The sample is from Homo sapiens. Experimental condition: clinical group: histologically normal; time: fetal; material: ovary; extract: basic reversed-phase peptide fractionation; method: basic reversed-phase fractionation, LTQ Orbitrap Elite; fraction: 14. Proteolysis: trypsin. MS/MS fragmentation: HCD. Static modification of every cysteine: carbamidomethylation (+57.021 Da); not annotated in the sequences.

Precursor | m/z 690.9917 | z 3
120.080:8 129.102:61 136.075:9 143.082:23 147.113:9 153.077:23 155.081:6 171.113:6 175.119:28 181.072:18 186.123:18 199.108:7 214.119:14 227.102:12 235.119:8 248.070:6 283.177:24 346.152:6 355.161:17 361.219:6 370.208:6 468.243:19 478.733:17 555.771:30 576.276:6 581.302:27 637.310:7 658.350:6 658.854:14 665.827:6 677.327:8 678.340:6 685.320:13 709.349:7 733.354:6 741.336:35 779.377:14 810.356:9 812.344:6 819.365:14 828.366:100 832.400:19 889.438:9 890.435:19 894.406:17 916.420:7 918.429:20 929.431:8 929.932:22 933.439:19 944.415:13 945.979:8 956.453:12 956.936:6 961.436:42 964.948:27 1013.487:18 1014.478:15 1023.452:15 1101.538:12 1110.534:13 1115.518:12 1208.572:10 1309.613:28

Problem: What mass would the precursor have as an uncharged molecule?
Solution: From (m/z − 1.00728) × 3 we get 2069.953 Da.

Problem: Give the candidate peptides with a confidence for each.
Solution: (+43.01)-VAFERGEEPGKSCGYSVR (confidence 99%)

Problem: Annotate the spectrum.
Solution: 175.12 -> y1 +R, 361.22 -> y3 +SV, 581.30 -> y5 +GY, 741.34 -> y6 +C, 828.37 -> y7 +S, 956.45 -> y8 +K, 478.73 -> y8 2+, 1013.49 -> y9 +G, 1110.53 -> y10 +P, 555.77 -> y10 2+, 929.43 -> y16 2+, 964.95 -> y17 2+ +A, 143.08 -> b1 +(+43.01)-V, 214.12 -> b2 +A, 832.40 -> b7, 961.44 -> b8 +E, 1115.52 -> b10 +PG, 665.83 -> b12 2+ +KS, 810.36 -> y7-H2O, 944.42 -> b8-NH3, 186.12 -> a2, 933.44 -> a8, 685.32 -> p-NH3 3+, 155.08 -> internal PG, 199.11 -> internal EP-CO, 227.10 -> internal EP, 248.07 -> internal SC, 283.18 -> internal PGK, 370.21 -> internal PGKS, 120.08 -> Imm-F, 136.08 -> Imm-Y